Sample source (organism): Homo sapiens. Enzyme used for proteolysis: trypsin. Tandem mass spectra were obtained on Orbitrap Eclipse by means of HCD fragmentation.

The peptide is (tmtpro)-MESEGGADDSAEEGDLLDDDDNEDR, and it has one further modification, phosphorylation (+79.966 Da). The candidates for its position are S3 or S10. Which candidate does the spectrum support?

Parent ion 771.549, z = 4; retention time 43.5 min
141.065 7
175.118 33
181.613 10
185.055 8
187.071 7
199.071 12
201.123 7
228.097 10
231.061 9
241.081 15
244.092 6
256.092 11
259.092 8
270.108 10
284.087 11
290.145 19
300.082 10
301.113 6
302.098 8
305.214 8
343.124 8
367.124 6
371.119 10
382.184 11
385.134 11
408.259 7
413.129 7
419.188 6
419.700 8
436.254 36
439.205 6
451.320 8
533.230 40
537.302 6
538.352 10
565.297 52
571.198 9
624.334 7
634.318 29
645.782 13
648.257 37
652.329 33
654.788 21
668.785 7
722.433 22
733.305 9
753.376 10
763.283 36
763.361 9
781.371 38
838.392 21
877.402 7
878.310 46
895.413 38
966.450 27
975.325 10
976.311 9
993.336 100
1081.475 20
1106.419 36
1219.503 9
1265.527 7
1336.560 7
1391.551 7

The evidence from b3+ at 652.329, b4+ at 781.371 and b6+ at 895.413 fits S10 and not S3. S10 carries the modification: (tmtpro)-MESEGGADDS(ph)AEEGDLLDDDDNEDR.

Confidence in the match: high
Peak annotations:
ion	m/z
y1+	175.118
internal EG	187.071
internal DD	231.061
internal EE-H2O	241.081
internal NE	244.092
internal EE	259.092
y2+	290.145
internal GGAD	301.113
internal ADD	302.098
cleaved tag	305.214
a1+	408.259
y3+	419.188
b1+	436.254
y4+	533.230
a2+	537.302
b2+	565.297
a3+	624.334
b3-H2O+	634.318
y5+	648.257
b3+	652.329
a4+	753.376
y6+	763.283
b4-H2O+	763.361
b4+	781.371
b5+	838.392
b6-H2O+	877.402
y7+	878.310
b6+	895.413
b7+	966.450
y8-H2O+	975.325
y8-NH3+	976.311
y8+	993.336
b8+	1081.475
y9+	1106.419
y10+	1219.503
b10-H3PO4+	1265.527
b11-H3PO4+	1336.560
y12+	1391.551